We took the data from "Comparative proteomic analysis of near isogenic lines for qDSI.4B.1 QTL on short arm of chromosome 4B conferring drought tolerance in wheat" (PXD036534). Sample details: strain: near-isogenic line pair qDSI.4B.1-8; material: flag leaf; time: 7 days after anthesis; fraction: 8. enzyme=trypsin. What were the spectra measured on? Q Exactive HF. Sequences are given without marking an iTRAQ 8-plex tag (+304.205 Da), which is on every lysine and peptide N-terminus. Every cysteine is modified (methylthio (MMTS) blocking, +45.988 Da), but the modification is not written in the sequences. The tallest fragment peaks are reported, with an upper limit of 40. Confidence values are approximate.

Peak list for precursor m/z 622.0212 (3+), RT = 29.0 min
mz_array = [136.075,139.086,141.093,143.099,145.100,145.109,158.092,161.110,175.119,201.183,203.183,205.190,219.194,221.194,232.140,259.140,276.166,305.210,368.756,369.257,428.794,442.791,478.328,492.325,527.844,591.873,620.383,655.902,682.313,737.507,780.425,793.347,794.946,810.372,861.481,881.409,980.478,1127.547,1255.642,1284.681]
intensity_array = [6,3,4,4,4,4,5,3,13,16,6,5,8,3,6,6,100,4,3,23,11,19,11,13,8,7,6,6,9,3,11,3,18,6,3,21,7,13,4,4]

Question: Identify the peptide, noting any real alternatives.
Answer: KFVAQGAYDTR
Conf.: high

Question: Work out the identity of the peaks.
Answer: y1 (175.119), y2 (276.166), y6 (682.313), y7 (810.372), y8 (881.409), y9 (980.478), y10 (1127.547), b1 (737.507), b1^2+ (369.257), b2^2+ (442.791), b3^2+ (492.325), b4^2+ (527.844), b5^2+ (591.873), b6^2+ (620.383), b7^2+ (655.902), b9^2+ (794.946), y1-NH3 (158.092), y2-NH3 (259.140), y7-NH3 (793.347), imm. Y (136.075), whole tag (305.210)